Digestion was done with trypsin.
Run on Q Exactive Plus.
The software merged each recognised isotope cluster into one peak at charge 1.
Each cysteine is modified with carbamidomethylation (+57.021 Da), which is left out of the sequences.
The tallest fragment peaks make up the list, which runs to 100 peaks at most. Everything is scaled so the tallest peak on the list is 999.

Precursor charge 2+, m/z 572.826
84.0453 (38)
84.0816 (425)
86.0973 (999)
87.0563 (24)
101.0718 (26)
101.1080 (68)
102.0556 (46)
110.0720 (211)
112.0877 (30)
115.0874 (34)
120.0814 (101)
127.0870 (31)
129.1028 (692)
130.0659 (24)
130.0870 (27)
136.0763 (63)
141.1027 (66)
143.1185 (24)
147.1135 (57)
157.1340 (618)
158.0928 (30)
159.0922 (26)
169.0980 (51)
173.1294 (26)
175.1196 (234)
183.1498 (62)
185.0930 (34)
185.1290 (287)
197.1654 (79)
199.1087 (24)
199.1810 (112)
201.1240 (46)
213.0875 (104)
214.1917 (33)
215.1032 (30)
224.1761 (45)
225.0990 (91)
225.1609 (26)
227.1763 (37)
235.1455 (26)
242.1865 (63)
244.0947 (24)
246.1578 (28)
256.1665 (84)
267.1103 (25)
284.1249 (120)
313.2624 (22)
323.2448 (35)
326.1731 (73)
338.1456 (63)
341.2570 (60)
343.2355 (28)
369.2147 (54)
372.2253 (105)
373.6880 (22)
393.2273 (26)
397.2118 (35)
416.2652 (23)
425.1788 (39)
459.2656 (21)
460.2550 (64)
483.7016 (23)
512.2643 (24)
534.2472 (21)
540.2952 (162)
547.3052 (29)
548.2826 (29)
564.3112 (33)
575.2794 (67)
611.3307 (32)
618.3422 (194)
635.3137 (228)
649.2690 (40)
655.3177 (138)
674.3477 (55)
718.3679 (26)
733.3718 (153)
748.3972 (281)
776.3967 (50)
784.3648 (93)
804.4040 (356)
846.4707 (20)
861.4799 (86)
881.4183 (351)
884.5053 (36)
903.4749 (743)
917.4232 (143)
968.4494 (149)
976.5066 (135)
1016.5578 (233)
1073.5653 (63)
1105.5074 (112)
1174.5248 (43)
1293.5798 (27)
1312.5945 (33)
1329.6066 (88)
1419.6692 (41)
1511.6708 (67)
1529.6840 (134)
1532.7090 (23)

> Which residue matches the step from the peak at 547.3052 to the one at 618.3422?
Here the gap is 71.0370, a match for alanine (A) with its residue mass of 71.0371.

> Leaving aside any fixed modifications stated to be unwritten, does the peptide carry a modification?
No modifications to list.

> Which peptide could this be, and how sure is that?
KIVADAMGALR
Confidence in the match: 99%
Runners-up: none found

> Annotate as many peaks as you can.
mz,ion
175.12,y_1
416.27,y_4
547.31,y_5
618.34,y_6
733.37,y_7
804.40,y_8
903.47,y_9
1016.56,y_10
242.19,b_2
341.26,b_3
158.09,y_1-NH3
224.18,b_2-H2O
225.16,b_2-NH3
323.24,b_3-H2O
101.11,a_1
214.19,a_2
313.26,a_3
564.31,prec-NH3²⁺
84.08,imm. K-NH3
86.10,imm. L/I
112.09,imm. R-NH3

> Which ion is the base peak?
At m/z 86.0973: imm. L/I, corresponding to the immonium ion of leucine or isoleucine.

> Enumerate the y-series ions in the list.
y1, y4, y5, y6, y7, y8, y9 and y10.

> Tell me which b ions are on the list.
b2 and b3.

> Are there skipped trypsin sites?
Yes, 1: after K1.